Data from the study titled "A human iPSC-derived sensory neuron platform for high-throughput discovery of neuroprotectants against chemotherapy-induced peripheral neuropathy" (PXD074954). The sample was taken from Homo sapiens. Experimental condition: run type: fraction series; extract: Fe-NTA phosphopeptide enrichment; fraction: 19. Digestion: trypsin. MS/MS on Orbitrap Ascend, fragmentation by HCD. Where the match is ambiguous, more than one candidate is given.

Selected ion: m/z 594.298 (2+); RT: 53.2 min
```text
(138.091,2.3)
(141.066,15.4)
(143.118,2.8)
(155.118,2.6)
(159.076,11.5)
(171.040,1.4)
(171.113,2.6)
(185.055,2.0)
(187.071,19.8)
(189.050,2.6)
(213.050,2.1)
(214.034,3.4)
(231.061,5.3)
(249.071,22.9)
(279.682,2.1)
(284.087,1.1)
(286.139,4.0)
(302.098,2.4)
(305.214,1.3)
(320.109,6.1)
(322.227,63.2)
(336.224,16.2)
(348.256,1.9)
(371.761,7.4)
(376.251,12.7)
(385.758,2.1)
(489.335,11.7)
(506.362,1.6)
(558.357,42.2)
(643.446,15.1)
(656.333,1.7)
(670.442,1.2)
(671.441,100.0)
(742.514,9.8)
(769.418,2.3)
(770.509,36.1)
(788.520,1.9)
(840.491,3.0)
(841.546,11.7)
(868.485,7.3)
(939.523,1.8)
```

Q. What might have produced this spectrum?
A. {"(+304.21)-ALS(+79.97)IVADD": 0.99}

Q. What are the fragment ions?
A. 143.118 (int. VA-CO), 159.076 (int. AD-CO), 171.113 (int. VA), 187.071 (int. AD), 231.061 (y2-H2O), 249.071 (y2), 286.139 (int. VAD), 302.098 (y3-H2O), 305.214 (whole tag), 320.109 (y3), 348.256 (a1), 376.251 (b1), 489.335 (b2), 558.357 (b3-H3PO4), 656.333 (b3), 671.441 (b4-H3PO4), 769.418 (b4), 770.509 (b5-H3PO4), 840.491 (a5), 841.546 (b6-H3PO4), 868.485 (b5), 939.523 (b6)

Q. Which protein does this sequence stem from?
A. Bridging integrator 3 (BIN3, Q9NQY0), residues 246 to 253.